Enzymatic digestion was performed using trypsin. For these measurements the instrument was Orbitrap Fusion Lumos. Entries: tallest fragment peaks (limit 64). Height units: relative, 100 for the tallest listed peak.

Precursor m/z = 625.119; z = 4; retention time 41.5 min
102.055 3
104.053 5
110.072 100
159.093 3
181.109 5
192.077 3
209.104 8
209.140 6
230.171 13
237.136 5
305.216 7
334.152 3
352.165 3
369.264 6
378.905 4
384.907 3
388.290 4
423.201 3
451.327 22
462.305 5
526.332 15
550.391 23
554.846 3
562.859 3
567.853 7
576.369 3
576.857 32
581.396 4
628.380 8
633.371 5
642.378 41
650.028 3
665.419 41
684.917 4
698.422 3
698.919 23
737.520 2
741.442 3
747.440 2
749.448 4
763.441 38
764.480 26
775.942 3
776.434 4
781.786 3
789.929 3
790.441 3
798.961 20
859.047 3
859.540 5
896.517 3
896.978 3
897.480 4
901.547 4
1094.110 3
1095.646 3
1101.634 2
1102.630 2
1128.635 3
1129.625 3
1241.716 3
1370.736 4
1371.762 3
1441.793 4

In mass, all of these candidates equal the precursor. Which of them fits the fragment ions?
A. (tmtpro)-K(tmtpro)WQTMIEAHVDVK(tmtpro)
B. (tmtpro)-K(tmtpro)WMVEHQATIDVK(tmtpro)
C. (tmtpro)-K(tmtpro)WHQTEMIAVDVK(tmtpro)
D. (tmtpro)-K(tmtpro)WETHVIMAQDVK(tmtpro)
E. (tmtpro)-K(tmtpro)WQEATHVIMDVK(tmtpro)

A, which is (tmtpro)-K(tmtpro)WQTMIEAHVDVK(tmtpro).

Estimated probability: 0.99
Peak annotations:
102.055 imm. E
104.053 imm. M
110.072 imm. H
159.093 imm. W
181.109 internal AH-28
209.104 internal AH
209.140 internal HV-28
237.136 internal HV
305.216 whole tag
352.165 internal HVD
369.264 b1(2+)
423.201 internal AHVD
462.305 b2(2+)
526.332 b3(2+)
550.391 y2
567.853 b4-18(2+)
576.857 b4(2+)
633.371 b5-18(2+)
642.378 b5(2+)
650.028 b11(3+)
665.419 y3
698.919 b6(2+)
737.520 b1
763.441 b7(2+)
764.480 y4
790.441 b8-17(2+)
798.961 b8(2+)
901.547 y5
1101.634 y7
1102.630 y7 13C